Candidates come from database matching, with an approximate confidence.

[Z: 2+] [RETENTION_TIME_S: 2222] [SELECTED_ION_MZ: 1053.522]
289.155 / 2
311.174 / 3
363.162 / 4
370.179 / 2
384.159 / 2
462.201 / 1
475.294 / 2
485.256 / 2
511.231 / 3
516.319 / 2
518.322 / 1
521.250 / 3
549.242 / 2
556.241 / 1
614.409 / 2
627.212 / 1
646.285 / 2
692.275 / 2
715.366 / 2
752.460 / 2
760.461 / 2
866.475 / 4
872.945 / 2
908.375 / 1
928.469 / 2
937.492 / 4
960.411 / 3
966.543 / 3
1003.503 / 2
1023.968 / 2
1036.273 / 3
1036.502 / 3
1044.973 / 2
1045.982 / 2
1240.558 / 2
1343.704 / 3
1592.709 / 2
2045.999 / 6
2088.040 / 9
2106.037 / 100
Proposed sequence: AYQWVDGSAYVNHVQ[Deamidated]LVR (0.45) or AYQWVDGSAYVN[Deamidated]HVQLVR (0.15)
The doubt is over which residue is modified.
Neutral mass: 2105.029 Da
Explained peaks, taking the likeliest candidate: b3 = 363.162 | y4 = 516.319 | a4 = 521.250 | b4 = 549.242 | y7 = 866.475 | b9-H2O = 960.411 | b11 = 1240.558 | y12 = 1343.704 | precursor = 2106.037

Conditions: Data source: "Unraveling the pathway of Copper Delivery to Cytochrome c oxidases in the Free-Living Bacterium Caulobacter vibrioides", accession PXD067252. Sampled organism(s): Caulobacter vibrioides NA1000. Sample details: strain: NA1000; material: whole cells. The peptides result from digestion with trypsin. Mass spectrometer: timsTOF Pro.